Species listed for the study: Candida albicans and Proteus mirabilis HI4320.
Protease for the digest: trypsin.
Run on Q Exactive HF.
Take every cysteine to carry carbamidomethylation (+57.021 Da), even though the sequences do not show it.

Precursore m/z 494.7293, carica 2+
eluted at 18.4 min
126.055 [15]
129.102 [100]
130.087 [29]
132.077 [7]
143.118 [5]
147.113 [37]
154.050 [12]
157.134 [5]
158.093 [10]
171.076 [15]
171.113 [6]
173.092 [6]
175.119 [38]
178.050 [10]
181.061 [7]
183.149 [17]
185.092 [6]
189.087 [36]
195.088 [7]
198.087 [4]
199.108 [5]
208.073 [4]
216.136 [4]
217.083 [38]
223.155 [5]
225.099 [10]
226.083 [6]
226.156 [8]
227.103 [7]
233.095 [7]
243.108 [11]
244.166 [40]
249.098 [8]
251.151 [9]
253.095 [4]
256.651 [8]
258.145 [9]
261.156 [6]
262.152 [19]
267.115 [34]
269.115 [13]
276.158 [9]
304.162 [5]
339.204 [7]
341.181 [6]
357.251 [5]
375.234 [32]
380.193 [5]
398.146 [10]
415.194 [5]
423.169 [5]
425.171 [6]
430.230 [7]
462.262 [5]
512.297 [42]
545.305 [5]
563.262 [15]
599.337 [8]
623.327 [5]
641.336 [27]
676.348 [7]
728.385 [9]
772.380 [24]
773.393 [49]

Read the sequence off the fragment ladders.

At charge 2+, a precursor m/z of 494.7293 gives a neutral mass of 987.444 Da.

For the y series, read from the C-terminus and start from water plus a proton (19.018):
y1 175.119: +156.101 = R
y2 262.152: +87.033 = S
y3 375.234: +113.082 = L/I
y4 512.297: +137.063 = H
y5 641.336: +129.039 = E
y6 772.380: +131.044 = M
Intact peptide (MH+) less the final y ion: 216.07 = a gap (could be D + T, or E + S, in either order)

Reading, N- to C-terminus: [gap 216.07]MEHLSR (unresolved stretches are given as masses). Any L could be I.

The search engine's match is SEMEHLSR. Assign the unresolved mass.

- SE: calculated 216.075, observed 216.07
Calculated mass 987.444 Da; observed 987.444 Da.

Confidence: very high
Annotated peaks: 158.09 -> y1-NH3 | 175.12 -> y1 | 189.09 -> a2 | 217.08 -> b2 | 256.65 -> y4^2 | 262.15 -> y2 | 375.23 -> y3 | 380.19 -> EHL internal | 512.30 -> y4 | 623.33 -> y5-H2O | 641.34 -> y5 | 772.38 -> y6